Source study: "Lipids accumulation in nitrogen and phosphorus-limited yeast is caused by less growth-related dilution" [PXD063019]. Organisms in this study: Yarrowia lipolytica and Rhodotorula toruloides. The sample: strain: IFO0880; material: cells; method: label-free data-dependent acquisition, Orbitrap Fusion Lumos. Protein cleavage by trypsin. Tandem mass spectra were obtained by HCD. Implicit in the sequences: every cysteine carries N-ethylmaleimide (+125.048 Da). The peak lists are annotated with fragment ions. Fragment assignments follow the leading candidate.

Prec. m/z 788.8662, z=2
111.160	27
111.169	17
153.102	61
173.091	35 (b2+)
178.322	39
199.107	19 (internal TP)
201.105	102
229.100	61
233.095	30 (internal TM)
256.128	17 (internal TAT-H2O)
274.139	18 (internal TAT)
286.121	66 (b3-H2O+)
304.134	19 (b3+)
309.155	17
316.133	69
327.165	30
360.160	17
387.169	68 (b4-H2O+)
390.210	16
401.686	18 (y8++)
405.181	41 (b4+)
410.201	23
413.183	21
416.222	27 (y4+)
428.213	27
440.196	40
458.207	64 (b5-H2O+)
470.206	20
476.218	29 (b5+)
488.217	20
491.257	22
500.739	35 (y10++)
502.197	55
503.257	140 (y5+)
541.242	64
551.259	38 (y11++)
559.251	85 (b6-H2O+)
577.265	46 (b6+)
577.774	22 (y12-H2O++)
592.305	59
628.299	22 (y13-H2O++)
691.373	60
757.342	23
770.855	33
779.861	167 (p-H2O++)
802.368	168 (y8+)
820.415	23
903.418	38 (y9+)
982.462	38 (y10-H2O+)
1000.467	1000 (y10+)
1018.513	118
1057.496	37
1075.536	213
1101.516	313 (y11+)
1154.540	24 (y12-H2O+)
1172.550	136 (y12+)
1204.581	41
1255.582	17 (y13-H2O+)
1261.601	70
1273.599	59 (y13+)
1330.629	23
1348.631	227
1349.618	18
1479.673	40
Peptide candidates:
1) ATMTATPTPSDSPSGR 0.99
Mods: none
Chemical formula: C63H105N19O26S
Theoretical neutral mass: 1575.7199 Da
Precursor neutral mass: 1575.718 Da